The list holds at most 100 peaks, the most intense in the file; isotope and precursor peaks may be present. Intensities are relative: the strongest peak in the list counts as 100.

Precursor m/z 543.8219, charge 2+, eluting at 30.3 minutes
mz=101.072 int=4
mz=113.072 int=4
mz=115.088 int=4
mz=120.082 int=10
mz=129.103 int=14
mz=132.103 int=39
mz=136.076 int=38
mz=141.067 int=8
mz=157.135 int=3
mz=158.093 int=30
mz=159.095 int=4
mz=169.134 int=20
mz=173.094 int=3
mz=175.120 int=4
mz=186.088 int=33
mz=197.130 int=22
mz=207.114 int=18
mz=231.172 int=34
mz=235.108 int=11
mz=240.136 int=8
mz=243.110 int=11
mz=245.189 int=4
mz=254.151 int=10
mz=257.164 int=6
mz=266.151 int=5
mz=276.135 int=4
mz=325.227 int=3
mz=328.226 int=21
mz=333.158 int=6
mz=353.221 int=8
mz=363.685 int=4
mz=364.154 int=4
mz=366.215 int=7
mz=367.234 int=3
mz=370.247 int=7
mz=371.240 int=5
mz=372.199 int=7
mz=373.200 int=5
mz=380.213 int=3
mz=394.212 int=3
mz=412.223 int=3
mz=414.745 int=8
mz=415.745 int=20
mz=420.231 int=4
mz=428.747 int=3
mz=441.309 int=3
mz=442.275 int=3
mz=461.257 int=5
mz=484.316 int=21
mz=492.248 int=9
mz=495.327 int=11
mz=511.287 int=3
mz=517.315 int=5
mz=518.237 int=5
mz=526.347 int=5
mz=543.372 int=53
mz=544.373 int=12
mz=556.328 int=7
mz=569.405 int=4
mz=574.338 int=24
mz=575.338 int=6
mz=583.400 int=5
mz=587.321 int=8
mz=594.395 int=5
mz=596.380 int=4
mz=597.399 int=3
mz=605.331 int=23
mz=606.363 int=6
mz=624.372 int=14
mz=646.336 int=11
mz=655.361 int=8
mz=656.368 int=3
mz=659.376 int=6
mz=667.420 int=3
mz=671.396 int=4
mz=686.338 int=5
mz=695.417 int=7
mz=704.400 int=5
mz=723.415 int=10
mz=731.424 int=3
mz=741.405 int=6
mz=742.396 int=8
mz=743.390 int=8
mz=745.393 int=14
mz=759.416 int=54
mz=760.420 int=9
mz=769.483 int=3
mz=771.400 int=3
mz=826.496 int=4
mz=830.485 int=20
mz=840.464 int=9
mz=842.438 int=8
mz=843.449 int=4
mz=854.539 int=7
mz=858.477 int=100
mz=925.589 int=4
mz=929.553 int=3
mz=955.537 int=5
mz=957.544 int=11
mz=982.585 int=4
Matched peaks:
  132.103 y1 +L
  231.172 y2 +V
  328.226 y3 +P
  441.309 y4 +I
  569.405 y5 +K
  186.088 b2 +NA
  243.110 b3 +G
  518.237 b5 +FQ
  646.336 b6 +K
  759.416 b7 +I
  380.213 b7++
  955.537 b9 +PV
  741.405 b7-H2O
  742.396 b7-NH3
  420.231 b8-NH3++
  158.093 a2
  731.424 a7
  276.135 internal-AGF
  333.158 internal-GFQ
  370.247 internal-QKI
  517.315 internal-FQKI
  101.072 imm. Q
  120.082 imm. F
  159.095 a2 M+1
  760.420 b7 M+1
Possible peptides: {"NAGFQKIPVL": 0.99}
PTMs: none; Formula: C51H83N13O13; Theoretical neutral mass: 1085.6233 Da; Mass error: +5.4 ppm; Bonds covered: 7 of 9; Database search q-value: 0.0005; Measured neutral mass: 1085.629 Da; Termini: one end was not made by the enzyme; Order not fixed by the main ion series: N1-A2, F4-Q5

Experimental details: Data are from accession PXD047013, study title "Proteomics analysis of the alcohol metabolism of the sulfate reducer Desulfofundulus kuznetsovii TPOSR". Sampled organism(s): Desulfofundulus sp. TPOSR. Experimental condition: strain: TPOSR (DSM 110707); genome: GCF_011393055.1; material: cells; treatment: methanol (20 mM) as electron donor; time: mid-exponential phase. Protein cleavage by trypsin. Measured on Orbitrap Exploris 480 (HCD).